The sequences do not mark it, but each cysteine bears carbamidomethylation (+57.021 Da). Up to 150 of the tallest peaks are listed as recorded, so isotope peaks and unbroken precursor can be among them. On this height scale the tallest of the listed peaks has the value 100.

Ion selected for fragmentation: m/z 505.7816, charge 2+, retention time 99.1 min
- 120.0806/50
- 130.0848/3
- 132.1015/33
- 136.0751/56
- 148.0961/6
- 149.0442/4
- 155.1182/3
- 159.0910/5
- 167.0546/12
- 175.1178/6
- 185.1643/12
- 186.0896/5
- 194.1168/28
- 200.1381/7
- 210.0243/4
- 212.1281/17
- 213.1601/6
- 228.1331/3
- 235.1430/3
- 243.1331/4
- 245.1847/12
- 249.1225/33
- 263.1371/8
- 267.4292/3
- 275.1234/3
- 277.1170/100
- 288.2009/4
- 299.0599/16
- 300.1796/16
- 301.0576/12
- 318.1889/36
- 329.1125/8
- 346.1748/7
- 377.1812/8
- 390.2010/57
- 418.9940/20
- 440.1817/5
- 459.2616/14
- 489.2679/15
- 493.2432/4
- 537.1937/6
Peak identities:
y1	132.1015
y2	245.1847
b2	277.1170
b3	390.2010
b4	489.2679
a2	249.1225
internal IV-CO	185.1643
internal NL-CO	200.1381
internal IV	213.1601
internal NL	228.1331
internal VY-CO	235.1430
internal EI	243.1331
internal VY	263.1371
internal VYN	377.1812
immonium F	120.0806
immonium Y	136.0751
First choice: FEIVYNLL
Assignment confidence: good
Elemental formula: C50H75N9O13
Theoretical neutral mass: 1009.5484 Da
Precursor error: +0.2 ppm
Intensity explained: 62%
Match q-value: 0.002
Protein match: NADH dehydrogenase [ubiquinone] iron-sulfur protein 3, mitochondrial (Ndufs3, Q9DCT2)
Residues: 125-132
Organism: Mus musculus
Order not shown by the fragments: F1-E2, Y5-N6

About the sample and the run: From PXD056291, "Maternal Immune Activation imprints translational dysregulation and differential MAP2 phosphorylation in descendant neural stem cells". The biological source of the sample is Mus musculus. Conditions of this sample: material: neural stem cell line from fetal forebrain. Protease for the digest: trypsin. The experiment used Q Exactive as its mass spectrometer.